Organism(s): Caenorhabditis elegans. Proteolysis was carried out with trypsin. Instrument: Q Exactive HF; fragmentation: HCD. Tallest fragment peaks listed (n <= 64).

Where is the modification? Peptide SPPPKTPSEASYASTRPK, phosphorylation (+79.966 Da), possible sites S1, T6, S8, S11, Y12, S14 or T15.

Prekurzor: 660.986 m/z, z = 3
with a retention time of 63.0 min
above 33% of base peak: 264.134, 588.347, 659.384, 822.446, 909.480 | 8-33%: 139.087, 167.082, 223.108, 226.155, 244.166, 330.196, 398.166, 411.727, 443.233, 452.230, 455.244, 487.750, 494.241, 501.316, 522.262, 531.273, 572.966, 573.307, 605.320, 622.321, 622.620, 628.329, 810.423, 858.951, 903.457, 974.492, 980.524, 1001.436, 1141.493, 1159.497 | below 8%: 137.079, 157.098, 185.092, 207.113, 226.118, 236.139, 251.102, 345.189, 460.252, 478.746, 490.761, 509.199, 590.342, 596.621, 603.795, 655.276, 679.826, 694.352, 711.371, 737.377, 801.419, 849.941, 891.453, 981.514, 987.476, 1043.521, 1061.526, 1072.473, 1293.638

The modification is placed on S1, which gives S[+79.9663]PPPKTPSEASYASTRPK. Localization to S1 is in line with y15²⁺ at 810.423 and y16²⁺ at 858.951; localization to T6 is not. Supporting ion data: y15²⁺ at 810.423, y16²⁺ at 858.951 and y12 at 1293.638. Fit: S1, not S8. Fits S1, not S11: y15²⁺ at 810.423, y16²⁺ at 858.951 and y8 at 909.480.

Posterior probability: 95%
Interpreted peaks:
244.166 y2
501.316 y4
588.347 y5
659.384 y6
330.196 y6²⁺
822.446 y7
411.727 y7²⁺
909.480 y8
455.244 y8²⁺
980.524 y9
490.761 y9²⁺
1293.638 y12
810.423 y15²⁺
858.951 y16²⁺
572.966 y16³⁺
605.320 y17³⁺
1001.436 b9
1072.473 b10
1159.497 b11
226.155 y2-H2O
801.419 y15-H2O²⁺
849.941 y16-H2O²⁺
167.082 b2-H3PO4
264.134 b3-H3PO4
903.457 b9-H3PO4
452.230 b9-H3PO4²⁺
974.492 b10-H3PO4
487.750 b10-H3PO4²⁺
1061.526 b11-H3PO4
1141.493 b11-H2O
628.329 p-H3PO4³⁺
157.098 internal-PS-CO
185.092 internal-PS
223.108 internal-SY-CO
251.102 internal-SY
345.189 internal-STR